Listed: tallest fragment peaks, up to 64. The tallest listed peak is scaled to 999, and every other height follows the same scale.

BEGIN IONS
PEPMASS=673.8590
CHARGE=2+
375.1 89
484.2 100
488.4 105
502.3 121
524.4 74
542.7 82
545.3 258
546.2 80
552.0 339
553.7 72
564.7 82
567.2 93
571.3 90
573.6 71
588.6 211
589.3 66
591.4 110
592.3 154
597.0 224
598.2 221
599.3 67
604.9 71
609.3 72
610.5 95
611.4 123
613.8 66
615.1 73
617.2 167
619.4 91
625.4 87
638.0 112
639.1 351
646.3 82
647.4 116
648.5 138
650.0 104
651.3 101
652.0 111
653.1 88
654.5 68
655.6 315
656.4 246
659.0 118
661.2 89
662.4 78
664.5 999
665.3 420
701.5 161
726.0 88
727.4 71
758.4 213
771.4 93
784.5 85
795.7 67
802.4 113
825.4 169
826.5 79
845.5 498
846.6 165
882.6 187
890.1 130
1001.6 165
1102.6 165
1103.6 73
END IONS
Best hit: IMTGVSGGVGLEAR
Est. probability: 0.99
Competing matches: -
Calculated monoisotopic mass: 1345.7024 Da
From protein: Uncharacterized protein (KP509_01G069000, A0A8T2VLQ6)
Taxon: Ceratopteris richardii
Neutral mass: 1345.703 Da
What each peak is: 664.5 precursor-H2O^2+; 845.5 y9; 552.0 y12^2+; 545.3 y5; 758.4 y8; 1001.6 y11; 846.6 y9 iso1; 1102.6 y12; 701.5 y7; 502.3 b5; 802.4 b9; 488.4 y4; 571.3 b6-H2O; 375.1 y3; 784.5 b9-H2O; 646.3 b7; 546.2 y5 iso1; 1103.6 y12 iso1; 589.3 b6

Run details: The specimen is from Ceratopteris richardii. Experimental condition: run type: fraction series; material: frond extract; extract: native extract, size exclusion chromatography. Cleavage enzyme: trypsin. Acquired on Orbitrap Fusion. Expect fragment mass errors of up to 0.5 m/z.